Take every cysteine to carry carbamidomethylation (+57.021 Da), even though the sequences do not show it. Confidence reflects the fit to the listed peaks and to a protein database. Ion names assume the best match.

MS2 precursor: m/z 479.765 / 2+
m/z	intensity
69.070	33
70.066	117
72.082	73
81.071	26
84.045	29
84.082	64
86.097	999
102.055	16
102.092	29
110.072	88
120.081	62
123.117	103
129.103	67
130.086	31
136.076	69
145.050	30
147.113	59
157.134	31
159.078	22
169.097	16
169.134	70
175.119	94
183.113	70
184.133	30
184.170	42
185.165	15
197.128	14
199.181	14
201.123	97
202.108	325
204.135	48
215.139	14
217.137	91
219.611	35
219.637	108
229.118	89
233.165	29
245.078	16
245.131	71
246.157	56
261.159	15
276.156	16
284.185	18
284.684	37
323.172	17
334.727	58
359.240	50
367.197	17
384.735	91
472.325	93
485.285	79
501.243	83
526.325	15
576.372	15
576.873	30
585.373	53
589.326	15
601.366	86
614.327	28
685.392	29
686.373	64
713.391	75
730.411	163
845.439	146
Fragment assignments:
m/z 175.119: y1 +R
m/z 246.157: y2 +A
m/z 359.240: y3 +I
m/z 472.325: y4 +L
m/z 601.366: y5 +E
m/z 730.411: y6 +E
m/z 845.439: y7 +D
m/z 229.118: b2 +ID
m/z 713.391: y6-NH3
m/z 201.123: a2
m/z 245.078: internal DE
m/z 84.045: immonium E-H2O
m/z 86.097: immonium L/I
m/z 102.055: immonium E
Candidate: IDEELIAR 99%
PTMs: none; Elemental formula: C41H71N11O15; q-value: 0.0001; Protein: Tryptophan--tRNA ligase, cytoplasmic (TrpRS, Q0KI98); Taxon: Drosophila melanogaster

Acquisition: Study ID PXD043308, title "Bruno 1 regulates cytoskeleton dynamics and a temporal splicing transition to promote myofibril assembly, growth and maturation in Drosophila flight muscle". Derived from Drosophila melanogaster. Cleavage enzyme: trypsin. How were the spectra acquired? On Q Exactive HF, using HCD.